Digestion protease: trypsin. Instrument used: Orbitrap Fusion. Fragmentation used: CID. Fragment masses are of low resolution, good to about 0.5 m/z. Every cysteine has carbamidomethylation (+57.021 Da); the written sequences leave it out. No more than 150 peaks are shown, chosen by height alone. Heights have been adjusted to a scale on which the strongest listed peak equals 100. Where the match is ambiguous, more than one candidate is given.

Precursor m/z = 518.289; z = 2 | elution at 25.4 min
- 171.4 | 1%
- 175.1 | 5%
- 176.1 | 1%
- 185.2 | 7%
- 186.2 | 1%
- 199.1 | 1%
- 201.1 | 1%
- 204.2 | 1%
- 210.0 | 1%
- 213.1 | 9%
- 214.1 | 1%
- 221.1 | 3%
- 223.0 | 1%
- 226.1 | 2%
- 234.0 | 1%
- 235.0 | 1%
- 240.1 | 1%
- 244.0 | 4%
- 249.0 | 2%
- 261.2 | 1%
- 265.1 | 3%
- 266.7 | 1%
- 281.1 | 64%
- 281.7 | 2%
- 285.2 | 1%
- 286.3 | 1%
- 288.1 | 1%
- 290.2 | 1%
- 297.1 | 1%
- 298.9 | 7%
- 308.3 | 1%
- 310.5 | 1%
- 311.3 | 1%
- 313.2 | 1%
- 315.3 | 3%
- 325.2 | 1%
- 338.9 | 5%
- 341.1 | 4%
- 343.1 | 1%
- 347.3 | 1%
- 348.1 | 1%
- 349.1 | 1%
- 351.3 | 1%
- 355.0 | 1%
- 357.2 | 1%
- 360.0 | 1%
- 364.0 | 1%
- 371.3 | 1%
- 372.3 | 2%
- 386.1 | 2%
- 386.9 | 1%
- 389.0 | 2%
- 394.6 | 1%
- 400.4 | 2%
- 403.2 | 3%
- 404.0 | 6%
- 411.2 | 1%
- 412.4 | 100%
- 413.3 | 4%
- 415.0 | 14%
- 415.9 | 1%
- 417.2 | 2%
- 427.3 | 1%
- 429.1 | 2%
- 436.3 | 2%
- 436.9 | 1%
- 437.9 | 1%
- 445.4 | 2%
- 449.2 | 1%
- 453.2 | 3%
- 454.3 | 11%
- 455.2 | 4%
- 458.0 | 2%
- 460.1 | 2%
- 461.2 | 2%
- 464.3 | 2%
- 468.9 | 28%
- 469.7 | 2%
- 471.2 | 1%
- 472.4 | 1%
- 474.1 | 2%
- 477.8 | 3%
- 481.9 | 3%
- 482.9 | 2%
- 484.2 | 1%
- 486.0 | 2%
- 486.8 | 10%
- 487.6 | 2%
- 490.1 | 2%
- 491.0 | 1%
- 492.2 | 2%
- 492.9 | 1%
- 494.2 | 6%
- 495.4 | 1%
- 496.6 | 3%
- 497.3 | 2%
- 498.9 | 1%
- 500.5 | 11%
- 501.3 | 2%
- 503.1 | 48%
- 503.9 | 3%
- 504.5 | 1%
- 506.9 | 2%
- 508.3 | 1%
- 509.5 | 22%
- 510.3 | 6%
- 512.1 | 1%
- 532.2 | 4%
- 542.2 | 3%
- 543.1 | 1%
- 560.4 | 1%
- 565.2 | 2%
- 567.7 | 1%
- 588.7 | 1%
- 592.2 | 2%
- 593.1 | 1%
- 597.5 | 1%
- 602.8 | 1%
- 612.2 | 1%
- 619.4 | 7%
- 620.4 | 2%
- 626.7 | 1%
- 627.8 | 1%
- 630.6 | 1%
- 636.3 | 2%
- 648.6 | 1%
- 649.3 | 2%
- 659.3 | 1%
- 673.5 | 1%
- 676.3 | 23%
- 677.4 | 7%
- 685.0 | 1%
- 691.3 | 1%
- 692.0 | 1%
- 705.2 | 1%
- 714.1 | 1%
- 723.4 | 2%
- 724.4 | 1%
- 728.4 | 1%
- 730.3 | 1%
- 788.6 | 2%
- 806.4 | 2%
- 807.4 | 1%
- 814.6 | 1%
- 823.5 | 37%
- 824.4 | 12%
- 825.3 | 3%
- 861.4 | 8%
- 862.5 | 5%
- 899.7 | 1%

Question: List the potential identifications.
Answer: VLFGSKNDR (prob. 99%)

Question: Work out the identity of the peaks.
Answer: 175.1 (y1); 185.2 (a2); 213.1 (b2); 412.4 (y7^2+); 417.2 (b4); 468.9 (y8^2+); 509.5 (parent-18^2+); 532.2 (y4); 619.4 (y5); 620.4 (y5 iso1); 676.3 (y6); 677.4 (y6 iso1); 823.5 (y7); 824.4 (y7 iso1); 861.4 (b8); 862.5 (b8 iso1)

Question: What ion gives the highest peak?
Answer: m/z 412.4 is y7^2+: the last 7 residues (FGSKNDR), charge 2+.

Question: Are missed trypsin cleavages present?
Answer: Yes, 1; the enzyme did not cut after K6.

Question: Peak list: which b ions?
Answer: b2, b4 and b8.